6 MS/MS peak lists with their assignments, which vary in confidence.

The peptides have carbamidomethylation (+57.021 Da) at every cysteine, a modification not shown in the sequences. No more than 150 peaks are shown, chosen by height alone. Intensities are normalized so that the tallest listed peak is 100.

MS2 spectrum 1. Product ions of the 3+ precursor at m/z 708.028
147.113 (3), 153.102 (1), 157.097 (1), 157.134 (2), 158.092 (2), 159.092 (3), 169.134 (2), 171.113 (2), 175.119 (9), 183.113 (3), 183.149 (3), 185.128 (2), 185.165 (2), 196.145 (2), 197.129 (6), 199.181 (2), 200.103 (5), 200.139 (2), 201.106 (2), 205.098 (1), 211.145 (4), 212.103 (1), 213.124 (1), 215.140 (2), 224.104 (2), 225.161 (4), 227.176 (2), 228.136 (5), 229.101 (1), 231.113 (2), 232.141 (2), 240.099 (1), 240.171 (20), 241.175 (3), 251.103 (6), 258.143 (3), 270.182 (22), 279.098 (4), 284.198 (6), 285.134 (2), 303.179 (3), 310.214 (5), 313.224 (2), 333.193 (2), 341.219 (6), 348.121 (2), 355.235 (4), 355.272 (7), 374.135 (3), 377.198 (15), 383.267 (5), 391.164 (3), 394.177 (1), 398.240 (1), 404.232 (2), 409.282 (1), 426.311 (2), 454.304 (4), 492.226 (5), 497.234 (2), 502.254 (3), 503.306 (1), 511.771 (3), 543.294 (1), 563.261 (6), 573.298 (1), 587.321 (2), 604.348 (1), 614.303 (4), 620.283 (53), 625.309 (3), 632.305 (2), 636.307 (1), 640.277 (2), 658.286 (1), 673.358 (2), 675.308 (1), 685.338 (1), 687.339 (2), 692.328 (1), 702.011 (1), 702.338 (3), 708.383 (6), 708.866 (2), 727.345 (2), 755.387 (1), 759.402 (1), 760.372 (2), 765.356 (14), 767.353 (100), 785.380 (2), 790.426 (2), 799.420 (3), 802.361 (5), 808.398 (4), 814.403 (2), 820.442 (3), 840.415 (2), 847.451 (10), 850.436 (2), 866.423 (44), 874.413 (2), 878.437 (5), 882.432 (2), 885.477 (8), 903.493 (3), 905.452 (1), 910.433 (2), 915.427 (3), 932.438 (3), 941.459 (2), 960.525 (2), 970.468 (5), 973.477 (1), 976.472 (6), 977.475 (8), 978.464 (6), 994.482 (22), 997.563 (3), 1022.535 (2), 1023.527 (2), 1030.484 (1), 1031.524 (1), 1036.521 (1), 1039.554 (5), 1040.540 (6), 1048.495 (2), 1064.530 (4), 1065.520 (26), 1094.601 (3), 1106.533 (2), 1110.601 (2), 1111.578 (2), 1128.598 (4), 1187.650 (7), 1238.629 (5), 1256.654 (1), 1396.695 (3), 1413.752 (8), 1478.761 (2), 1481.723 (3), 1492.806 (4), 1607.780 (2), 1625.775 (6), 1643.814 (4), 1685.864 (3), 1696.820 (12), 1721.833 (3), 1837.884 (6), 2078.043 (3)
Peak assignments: 175.119 -> y1; 377.198 -> y3; 492.226 -> y4; 563.261 -> y5; 620.283 -> y6; 767.353 -> y7; 866.423 -> y8; 994.482 -> y9; 1065.520 -> y10; 157.097 -> b2; 270.182 -> b3; 383.267 -> b4; 454.304 -> b5; 1128.598 -> b13; 1256.654 -> b14; 158.092 -> y1-NH3; 976.472 -> y9-H2O; 1048.495 -> y10-NH3; 1039.554 -> b12-H2O; 1040.540 -> b12-NH3; 1110.601 -> b13-H2O; 1111.578 -> b13-NH3; 355.272 -> a4; 426.311 -> a5; 157.134 -> int IA-CO; 171.113 -> int GL; 185.128 -> int IA; 199.181 -> int LI-CO; 200.103 -> int AQ; 200.139 -> int QV-CO; 205.098 -> int FG; 227.176 -> int LI; 228.136 -> int QV; 284.198 -> int GLI; 355.235 -> int GLIA; 391.164 -> int FGAD
Peptide matches:
  VGLIAGSGGSSK(carb)AQVFGADAMR, 90%
Calculated monoisotopic mass: 2121.0637 Da
Precursor neutral mass: 2121.062 Da

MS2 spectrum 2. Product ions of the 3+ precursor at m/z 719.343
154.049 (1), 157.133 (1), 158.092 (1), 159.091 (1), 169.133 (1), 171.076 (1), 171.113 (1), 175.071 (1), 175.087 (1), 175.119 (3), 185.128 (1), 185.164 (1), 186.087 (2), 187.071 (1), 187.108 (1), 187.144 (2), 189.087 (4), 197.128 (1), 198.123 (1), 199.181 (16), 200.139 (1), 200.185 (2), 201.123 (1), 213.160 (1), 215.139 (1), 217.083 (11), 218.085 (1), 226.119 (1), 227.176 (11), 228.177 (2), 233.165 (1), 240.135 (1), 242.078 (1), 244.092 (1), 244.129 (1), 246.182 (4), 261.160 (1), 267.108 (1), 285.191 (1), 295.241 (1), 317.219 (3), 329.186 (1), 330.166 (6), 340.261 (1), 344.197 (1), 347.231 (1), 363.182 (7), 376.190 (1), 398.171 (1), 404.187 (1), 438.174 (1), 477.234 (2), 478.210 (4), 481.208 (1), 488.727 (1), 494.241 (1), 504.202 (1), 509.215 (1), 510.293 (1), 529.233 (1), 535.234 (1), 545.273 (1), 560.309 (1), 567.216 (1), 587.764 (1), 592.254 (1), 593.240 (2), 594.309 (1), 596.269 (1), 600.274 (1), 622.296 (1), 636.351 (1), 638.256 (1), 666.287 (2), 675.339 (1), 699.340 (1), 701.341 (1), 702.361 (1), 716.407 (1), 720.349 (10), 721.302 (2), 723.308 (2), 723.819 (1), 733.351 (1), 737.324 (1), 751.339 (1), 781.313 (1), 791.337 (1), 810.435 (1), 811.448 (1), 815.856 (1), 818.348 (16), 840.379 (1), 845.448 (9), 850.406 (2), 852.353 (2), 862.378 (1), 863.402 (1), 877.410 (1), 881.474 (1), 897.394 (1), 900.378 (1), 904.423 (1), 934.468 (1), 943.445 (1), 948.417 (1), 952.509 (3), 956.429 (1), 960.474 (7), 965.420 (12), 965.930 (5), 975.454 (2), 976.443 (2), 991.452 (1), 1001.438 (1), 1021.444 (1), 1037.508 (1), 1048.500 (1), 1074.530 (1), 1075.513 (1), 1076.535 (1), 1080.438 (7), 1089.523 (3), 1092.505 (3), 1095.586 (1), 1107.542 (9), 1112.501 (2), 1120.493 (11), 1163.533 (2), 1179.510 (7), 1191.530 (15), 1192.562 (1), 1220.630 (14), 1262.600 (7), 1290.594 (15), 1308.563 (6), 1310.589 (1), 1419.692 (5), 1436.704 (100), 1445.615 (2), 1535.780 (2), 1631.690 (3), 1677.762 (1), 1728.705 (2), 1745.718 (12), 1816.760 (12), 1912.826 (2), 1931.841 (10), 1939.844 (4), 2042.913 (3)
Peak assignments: 175.119 -> y1; 363.182 -> y3; 478.210 -> y4; 593.240 -> y5; 721.302 -> y6; 818.348 -> y7; 965.420 -> y8; 1080.438 -> y9; 1179.510 -> y10; 1308.563 -> y11; 1445.615 -> y12; 723.308 -> y12^2+; 815.856 -> y14^2+; 1745.718 -> y15; 1816.760 -> y16; 2042.913 -> y18; 227.176 -> b2; 340.261 -> b3; 991.452 -> b18^2+; 158.092 -> y1-NH3; 1728.705 -> y15-NH3; 900.378 -> y16-NH3^2+; 1912.826 -> y17-NH3; 956.429 -> y17-H2O^2+; 960.474 -> b9-NH3; 199.181 -> a2; 244.092 -> int AN(deam)G; 438.174 -> int N(deam)GQH; 481.208 -> int HEVD; 200.185 -> a2 iso1; 228.177 -> b2 iso1
Peptide matches:
  LLLAN(deam)GQHEVDFPQDDGMR, 95%
Calculated monoisotopic mass: 2155.0004 Da
Precursor neutral mass: 2155.007 Da

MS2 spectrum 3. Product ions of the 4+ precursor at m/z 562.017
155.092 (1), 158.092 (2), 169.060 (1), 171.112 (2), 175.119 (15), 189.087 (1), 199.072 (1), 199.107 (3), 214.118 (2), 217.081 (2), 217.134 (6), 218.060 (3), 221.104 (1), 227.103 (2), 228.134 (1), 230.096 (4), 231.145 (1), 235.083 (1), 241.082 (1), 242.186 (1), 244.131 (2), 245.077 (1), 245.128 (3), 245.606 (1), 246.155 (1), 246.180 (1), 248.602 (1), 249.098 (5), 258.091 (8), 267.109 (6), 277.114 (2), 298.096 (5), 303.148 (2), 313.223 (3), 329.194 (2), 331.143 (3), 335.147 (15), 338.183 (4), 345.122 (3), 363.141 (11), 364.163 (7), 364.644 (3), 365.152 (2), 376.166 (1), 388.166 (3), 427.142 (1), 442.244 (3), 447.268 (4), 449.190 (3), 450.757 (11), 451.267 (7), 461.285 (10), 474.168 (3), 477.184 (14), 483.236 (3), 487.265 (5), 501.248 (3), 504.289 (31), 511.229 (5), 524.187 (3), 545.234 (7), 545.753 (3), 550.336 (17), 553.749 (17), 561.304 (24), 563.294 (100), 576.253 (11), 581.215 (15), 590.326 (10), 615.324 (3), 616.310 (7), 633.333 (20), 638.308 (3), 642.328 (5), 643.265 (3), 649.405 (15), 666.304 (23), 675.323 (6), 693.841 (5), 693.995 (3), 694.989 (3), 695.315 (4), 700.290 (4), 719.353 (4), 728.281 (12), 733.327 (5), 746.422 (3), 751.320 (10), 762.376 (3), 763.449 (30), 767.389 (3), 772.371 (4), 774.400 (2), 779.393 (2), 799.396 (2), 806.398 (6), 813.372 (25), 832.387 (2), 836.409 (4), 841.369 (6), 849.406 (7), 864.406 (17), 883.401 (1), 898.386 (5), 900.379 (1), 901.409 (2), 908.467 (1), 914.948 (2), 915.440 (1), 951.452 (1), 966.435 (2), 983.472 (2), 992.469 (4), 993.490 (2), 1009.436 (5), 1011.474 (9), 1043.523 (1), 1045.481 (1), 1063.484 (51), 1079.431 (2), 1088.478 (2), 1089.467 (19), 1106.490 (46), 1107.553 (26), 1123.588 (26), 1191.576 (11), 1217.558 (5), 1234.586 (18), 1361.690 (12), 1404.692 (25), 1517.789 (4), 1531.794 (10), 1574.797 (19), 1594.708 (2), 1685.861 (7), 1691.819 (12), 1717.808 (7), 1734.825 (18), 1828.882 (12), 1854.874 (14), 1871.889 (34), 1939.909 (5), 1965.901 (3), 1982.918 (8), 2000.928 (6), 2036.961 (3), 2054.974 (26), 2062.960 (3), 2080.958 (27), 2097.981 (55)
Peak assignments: 175.119 -> y1; 447.268 -> y3; 504.289 -> y4; 633.333 -> y5; 762.376 -> y6; 849.406 -> y7; 1009.436 -> y8; 1106.490 -> y9; 553.749 -> y9^2+; 1234.586 -> y10; 1404.692 -> y12; 1574.797 -> y14; 1734.825 -> y15; 1871.889 -> y16; 2000.928 -> y17; 2097.981 -> y18; 245.128 -> b2; 511.229 -> b4; 728.281 -> b6; 364.644 -> b6^2+; 841.369 -> b7; 898.386 -> b8; 1011.474 -> b9; 158.092 -> y1-NH3; 329.194 -> y2-NH3; 487.265 -> y4-NH3; 615.324 -> y5-H2O; 616.310 -> y5-NH3; 832.387 -> y7-NH3; 1088.478 -> y9-H2O; 1089.467 -> y9-NH3; 545.234 -> y9-NH3^2+; 1217.558 -> y10-NH3; 693.841 -> y12-H2O^2+; 779.393 -> y14-NH3^2+; 1717.808 -> y15-NH3; 1854.874 -> y16-NH3; 1982.918 -> y17-H2O; 2080.958 -> y18-NH3; 1594.708 -> b14-H2O; 217.134 -> a2; 483.236 -> a4; 700.290 -> a6; 813.372 -> a7; 983.472 -> a9; 171.112 -> int GI; 189.087 -> int SE-CO; 199.072 -> int SE-H2O; 199.107 -> int PE-CO; 217.081 -> int SE; 218.060 -> int CG; 227.103 -> int PE; 228.134 -> int GIG; 230.096 -> int PC-CO; 242.186 -> int IK; 249.098 -> int EH-H2O; 258.091 -> int PC; 267.109 -> int EH; 298.096 -> int HC; 331.143 -> int CGI; 345.122 -> int PCS; 364.163 -> int PEH; 388.166 -> int CGIG; 427.142 -> int EHC; 474.168 -> int PCSE; 581.215 -> int PEHCG
Peptide matches:
  FPEHCGIGIKPCSEEGTK(carb)R, 85%
  none of these, 15%
Calculated monoisotopic mass: 2244.0416 Da
Precursor neutral mass: 2244.039 Da

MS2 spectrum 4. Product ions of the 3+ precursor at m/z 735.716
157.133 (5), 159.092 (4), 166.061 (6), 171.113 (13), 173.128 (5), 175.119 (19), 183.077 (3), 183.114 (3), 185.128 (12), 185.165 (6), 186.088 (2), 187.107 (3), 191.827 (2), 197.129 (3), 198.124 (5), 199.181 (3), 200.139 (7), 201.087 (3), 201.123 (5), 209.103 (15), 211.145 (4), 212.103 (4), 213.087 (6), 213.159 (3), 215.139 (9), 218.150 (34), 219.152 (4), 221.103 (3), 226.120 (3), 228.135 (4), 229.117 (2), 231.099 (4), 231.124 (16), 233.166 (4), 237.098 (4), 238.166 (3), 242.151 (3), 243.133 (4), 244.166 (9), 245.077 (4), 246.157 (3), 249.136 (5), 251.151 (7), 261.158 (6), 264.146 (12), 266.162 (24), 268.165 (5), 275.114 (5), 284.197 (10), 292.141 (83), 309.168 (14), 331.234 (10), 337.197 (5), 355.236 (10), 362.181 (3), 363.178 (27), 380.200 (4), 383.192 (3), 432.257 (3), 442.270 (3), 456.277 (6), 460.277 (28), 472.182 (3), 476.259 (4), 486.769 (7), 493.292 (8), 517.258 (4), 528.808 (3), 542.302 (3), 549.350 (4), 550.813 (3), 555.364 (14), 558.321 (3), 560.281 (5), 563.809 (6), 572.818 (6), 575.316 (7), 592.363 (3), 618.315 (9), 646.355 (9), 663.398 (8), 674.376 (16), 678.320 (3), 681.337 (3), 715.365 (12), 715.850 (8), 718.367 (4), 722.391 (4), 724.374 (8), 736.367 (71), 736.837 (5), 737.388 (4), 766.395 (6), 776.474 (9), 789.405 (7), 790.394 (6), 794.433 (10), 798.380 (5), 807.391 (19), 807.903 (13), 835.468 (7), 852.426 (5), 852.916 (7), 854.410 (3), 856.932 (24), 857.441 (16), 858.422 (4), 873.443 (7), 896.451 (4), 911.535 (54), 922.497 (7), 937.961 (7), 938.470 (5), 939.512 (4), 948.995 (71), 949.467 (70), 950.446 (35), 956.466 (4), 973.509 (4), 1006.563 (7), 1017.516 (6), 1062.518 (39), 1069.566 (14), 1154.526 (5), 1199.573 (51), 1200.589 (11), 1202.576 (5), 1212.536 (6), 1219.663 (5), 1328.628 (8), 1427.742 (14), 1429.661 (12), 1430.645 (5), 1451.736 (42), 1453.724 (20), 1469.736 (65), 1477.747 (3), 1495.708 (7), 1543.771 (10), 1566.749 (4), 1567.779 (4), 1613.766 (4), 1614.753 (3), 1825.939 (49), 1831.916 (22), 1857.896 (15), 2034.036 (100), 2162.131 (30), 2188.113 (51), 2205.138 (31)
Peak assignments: 218.150 -> y2; 331.234 -> y3; 460.277 -> y4; 674.376 -> y6; 789.405 -> y7; 1062.518 -> y9; 1199.573 -> y10; 1328.628 -> y11; 1429.661 -> y12; 1613.766 -> y14; 807.391 -> y14^2+; 856.932 -> y15^2+; 1825.939 -> y16; 948.995 -> y17^2+; 2034.036 -> y18; 1017.516 -> y18^2+; 309.168 -> b2; 380.200 -> b3; 493.292 -> b4; 592.363 -> b5; 663.398 -> b6; 776.474 -> b7; 1006.563 -> b9; 766.395 -> b13^2+; 873.443 -> b15^2+; 937.961 -> b16^2+; 200.139 -> y2-H2O; 201.123 -> y2-NH3; 442.270 -> y4-H2O; 798.380 -> y14-H2O^2+; 292.141 -> b2-NH3; 363.178 -> b3-NH3; 476.259 -> b4-NH3; 646.355 -> b6-NH3; 563.809 -> b10-NH3^2+; 1857.896 -> b16-NH3; 2205.138 -> p; 157.133 -> int AI-CO; 171.113 -> int VA; 185.128 -> int AI; 185.165 -> int IV-CO; 197.129 -> int IT-H2O; 209.103 -> int HA; 213.087 -> int TE-H2O; 213.159 -> int IV; 215.139 -> int IT; 231.099 -> int TE; 243.133 -> int EL; 245.077 -> int DE; 251.151 -> int HI; 284.197 -> int AIV; 355.236 -> int AIVA; 219.152 -> y2 iso1; 857.441 -> y15^2+ iso1; 938.470 -> b16^2+ iso1
Peptide matches:
  K(carb)HAIVAITEHICDVDELAK, 85%
  none of these, 15%
Calculated monoisotopic mass: 2204.1260 Da
Taxon: Enterobacter cloacae
Precursor neutral mass: 2204.126 Da

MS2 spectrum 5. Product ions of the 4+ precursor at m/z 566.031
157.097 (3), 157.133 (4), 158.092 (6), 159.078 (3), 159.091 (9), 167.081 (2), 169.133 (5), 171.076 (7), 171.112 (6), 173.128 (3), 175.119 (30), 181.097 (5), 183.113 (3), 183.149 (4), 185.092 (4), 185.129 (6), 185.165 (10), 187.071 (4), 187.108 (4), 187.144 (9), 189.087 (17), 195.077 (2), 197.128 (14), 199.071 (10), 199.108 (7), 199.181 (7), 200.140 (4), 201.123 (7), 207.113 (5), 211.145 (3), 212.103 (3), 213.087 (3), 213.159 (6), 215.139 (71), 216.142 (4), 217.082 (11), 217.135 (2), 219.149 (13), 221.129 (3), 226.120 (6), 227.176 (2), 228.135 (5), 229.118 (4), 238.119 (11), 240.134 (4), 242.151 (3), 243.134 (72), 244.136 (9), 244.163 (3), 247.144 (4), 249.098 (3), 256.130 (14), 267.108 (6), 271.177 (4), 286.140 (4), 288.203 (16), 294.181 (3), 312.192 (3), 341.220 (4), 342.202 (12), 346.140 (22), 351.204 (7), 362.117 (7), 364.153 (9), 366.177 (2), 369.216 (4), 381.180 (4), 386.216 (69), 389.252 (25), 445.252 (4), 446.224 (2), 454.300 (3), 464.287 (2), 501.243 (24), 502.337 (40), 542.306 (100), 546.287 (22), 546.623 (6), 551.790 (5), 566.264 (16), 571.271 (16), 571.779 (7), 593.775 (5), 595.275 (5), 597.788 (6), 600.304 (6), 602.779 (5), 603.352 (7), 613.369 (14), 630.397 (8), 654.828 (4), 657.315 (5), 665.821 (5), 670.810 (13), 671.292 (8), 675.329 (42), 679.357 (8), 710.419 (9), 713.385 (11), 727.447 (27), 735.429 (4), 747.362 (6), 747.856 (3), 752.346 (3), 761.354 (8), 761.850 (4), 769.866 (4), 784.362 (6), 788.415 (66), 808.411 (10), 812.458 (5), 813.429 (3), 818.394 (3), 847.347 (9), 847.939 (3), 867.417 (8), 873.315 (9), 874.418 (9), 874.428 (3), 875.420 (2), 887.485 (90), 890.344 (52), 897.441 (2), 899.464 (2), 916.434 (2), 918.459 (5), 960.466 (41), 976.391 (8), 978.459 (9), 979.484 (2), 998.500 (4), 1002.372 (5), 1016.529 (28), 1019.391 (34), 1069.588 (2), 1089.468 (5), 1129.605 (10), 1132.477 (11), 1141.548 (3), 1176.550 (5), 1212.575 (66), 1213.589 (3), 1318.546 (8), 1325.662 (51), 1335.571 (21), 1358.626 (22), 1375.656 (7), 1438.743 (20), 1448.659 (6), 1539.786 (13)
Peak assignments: none made
Peptide matches: unassigned
Precursor neutral mass: 2260.095 Da

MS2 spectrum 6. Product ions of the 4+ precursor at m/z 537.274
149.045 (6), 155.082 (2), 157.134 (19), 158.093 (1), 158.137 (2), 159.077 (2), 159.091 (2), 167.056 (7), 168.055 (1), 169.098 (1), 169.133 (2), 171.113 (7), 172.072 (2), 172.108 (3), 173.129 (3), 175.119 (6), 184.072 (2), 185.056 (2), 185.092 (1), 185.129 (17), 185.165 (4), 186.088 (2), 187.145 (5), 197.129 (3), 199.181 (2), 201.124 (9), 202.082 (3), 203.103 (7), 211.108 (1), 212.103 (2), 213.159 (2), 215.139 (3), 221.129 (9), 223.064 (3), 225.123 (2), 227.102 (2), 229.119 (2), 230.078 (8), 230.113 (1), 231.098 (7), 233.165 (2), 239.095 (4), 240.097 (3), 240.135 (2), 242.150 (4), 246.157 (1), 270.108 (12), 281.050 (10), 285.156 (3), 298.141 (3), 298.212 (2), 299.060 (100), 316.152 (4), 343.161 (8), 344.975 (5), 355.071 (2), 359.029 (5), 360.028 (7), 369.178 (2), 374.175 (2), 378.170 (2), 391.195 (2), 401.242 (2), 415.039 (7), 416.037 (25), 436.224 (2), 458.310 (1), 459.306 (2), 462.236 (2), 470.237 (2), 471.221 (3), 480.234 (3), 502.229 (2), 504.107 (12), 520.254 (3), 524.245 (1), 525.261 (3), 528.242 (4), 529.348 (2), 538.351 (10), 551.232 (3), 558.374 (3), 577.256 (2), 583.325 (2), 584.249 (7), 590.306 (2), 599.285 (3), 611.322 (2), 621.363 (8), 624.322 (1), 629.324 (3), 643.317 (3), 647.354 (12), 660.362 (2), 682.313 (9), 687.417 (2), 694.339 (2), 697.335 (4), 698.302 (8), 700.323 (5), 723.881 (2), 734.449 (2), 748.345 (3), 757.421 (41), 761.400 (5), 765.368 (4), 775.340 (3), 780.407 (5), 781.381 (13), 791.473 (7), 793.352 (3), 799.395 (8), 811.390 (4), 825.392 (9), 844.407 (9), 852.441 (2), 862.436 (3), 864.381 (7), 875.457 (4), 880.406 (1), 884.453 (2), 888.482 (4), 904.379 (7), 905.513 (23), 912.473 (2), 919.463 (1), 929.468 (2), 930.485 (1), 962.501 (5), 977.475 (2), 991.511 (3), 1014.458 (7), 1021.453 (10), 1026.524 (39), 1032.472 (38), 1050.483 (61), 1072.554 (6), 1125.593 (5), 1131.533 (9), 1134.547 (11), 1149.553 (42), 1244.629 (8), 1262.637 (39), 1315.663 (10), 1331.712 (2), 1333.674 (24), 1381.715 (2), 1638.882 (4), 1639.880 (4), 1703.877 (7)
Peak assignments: 757.421 -> y6; 1050.483 -> y9; 1149.553 -> y10; 1262.637 -> y11; 1333.674 -> y12; 723.881 -> y13^2+; 230.078 -> b2; 343.161 -> b3; 471.221 -> b4; 528.242 -> b5; 599.285 -> b6; 700.323 -> b7; 884.453 -> b9; 1032.472 -> y9-H2O; 1131.533 -> y10-H2O; 1244.629 -> y11-H2O; 1315.663 -> y12-H2O; 682.313 -> b7-H2O; 202.082 -> a2; 212.103 -> int GAT-H2O; 230.113 -> int GAT; 298.212 -> int LAI
Peptide matches:
  NDLQGATLAIVPGDPERVEK with an aluminium ion in place of three protons (+23.958 Da); the site is not settled, 90%
Precursor neutral mass: 2145.067 Da

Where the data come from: This one is from Enterobacter cloacae. The digestion used trypsin. The spectra were recorded on Q Exactive Plus. Fragment m/z values are singly charged equivalents where a charge could be assigned, and as recorded otherwise.